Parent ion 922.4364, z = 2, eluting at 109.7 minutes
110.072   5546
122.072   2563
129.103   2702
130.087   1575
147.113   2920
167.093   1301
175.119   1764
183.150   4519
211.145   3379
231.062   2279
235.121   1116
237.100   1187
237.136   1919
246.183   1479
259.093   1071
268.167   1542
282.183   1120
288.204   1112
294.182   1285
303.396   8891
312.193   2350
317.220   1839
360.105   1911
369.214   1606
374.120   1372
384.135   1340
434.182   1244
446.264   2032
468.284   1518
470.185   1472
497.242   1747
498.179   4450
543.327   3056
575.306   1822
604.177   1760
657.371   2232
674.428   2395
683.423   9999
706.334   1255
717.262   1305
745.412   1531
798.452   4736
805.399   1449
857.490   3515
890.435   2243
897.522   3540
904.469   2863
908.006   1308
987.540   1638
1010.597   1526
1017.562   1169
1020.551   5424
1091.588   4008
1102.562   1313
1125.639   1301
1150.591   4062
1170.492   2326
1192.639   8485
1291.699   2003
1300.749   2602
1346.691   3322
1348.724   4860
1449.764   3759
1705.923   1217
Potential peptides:
#1 (+27.99)-HSMNPFDEIAVEEAVK	0.55
#2 HS(+27.99)MNPFDEIAVEEAVK	0.15
#3 something unlisted	0.30
Localization is not certain.
Assigned peaks (top candidate):
  147.113 y1
  246.183 y2
  317.220 y3
  446.264 y4
  575.306 y5
  745.412 y7
  987.540 y9
  1102.562 y10
  1346.691 y12
  384.135 b3
  498.179 b4
  1170.492 b10
  129.103 y1-H2O
  130.087 y1-NH3
  470.185 a4
  110.072 H immonium

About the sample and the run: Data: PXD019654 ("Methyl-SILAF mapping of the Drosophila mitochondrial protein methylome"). Sample organism: Drosophila melanogaster. Digestion was done with trypsin. Fragmentation: HCD.